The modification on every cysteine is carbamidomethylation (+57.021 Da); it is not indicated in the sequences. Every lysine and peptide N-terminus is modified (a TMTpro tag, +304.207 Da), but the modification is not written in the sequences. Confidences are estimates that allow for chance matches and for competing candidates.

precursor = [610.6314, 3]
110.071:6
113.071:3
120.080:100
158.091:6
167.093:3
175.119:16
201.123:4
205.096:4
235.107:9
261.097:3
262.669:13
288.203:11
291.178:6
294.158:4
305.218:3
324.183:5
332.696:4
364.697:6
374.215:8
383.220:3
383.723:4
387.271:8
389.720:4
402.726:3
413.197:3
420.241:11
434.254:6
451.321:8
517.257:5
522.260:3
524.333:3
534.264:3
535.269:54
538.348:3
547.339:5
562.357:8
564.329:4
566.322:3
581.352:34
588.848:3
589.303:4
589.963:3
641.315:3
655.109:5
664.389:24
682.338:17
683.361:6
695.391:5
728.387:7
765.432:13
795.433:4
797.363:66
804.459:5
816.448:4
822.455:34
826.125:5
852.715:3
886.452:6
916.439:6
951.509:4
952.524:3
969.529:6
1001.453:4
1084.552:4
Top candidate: DDFDFGTM[+15.9949]GHVIR, probability 0.99
Elemental formula: C74[13C]7H121N19[15N]2O25S; Theoretical neutral mass: 1828.8739 Da; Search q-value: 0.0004; Protein: NAD(P) transhydrogenase, mitochondrial (NNT, Q13423); Species: Homo sapiens
Peak identities:
175.119: y1 +R
288.203: y2 +I
387.271: y3 +V
524.333: y4 +H
262.669: y4(2+)
581.352: y5 +G
291.178: y5(2+)
728.387: y6 +M[+15.9949]
364.697: y6(2+)
886.452: y8 +GT
420.241: b1 +D
535.269: b2 +D
682.338: b3 +F
797.363: b4 +D
1001.453: b6 +FG
158.091: y1-17
564.329: y5-17
664.389: y6-64
332.696: y6-64(2+)
765.432: y7-64
822.455: y8-64
969.529: y9-64
1084.552: y10-64
589.303: p-64(3+)
205.096: int FG
294.158: int GHV
110.071: imm(H)
120.080: imm(F)

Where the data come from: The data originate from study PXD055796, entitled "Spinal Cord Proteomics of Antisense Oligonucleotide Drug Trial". The analysed material came from Homo sapiens. Experimental condition: run type: fraction series; material: spinal cord tissue; extract: high-pH reversed-phase peptide fraction; fraction: 55. Protein cleavage by trypsin. The peptide ions were fragmented by HCD; the mass spectrometer was Orbitrap Astral.